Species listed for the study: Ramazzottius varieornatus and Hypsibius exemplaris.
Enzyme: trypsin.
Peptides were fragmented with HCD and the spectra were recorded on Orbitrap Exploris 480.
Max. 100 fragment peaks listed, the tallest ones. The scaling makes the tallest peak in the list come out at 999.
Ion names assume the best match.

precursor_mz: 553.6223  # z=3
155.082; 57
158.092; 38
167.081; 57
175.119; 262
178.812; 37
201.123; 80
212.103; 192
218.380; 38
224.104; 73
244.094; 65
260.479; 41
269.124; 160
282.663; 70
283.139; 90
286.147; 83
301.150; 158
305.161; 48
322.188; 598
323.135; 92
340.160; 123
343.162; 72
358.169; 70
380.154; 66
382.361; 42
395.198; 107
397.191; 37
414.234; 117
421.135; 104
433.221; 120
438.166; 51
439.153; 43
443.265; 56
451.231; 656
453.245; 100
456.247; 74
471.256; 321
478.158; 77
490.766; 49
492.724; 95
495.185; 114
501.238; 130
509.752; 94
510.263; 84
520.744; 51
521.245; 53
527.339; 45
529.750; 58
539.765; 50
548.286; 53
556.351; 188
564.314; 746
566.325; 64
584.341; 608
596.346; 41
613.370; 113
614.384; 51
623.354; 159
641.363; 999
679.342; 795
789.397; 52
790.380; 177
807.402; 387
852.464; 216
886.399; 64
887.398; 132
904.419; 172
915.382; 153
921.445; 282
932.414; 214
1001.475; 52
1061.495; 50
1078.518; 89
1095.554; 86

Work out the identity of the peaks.
175.119 [y1 +R] | 322.188 [y2 +F] | 451.231 [y3 +E] | 564.314 [y4 +I] | 282.663 [y4²⁺] | 679.342 [y5 +D] | 807.402 [y6 +Q] | 921.445 [y7 +N] | 509.752 [y8²⁺ +P] | 301.150 [b3 +KGD] | 414.234 [b4 +L] | 471.256 [b5 +G] | 584.341 [b6 +L] | 641.363 [b7 +G] | 852.464 [b9 +PN] | 490.766 [b10²⁺ +Q] | 1095.554 [b11 +D] | 158.092 [y1-NH3] | 305.161 [y2-NH3] | 433.221 [y3-H2O] | 789.397 [y6-H2O] | 790.380 [y6-NH3] | 395.198 [y6-H2O²⁺] | 904.419 [y7-NH3] | 1001.475 [y8-NH3] | 501.238 [y8-NH3²⁺] | 529.750 [y9-NH3²⁺] | 283.139 [b3-H2O] | 453.245 [b5-H2O] | 566.325 [b6-H2O] | 623.354 [b7-H2O] | 1078.518 [b11-NH3] | 539.765 [b11-NH3²⁺] | 443.265 [a5] | 613.370 [a7] | 155.082 [internal-GP] | 212.103 [internal-PN] | 244.094 [internal-QD] | 269.124 [internal-GPN] | 340.160 [internal-PNQ] | 343.162 [internal-GDLG]

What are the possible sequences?
KGDLGLGPNQDIEFR
Conf.: 99%
Alternative assignments: none close

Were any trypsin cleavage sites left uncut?
n = 1; after K1.

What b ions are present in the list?
b3, b4, b5, b6, b7, b9, b10 and b11.

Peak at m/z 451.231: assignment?
Identity of m/z 451.231: y3 - the last 3 residues (EFR), charge 1+.

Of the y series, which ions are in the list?
y1, y2, y3, y4, y5, y6, y7 and y8.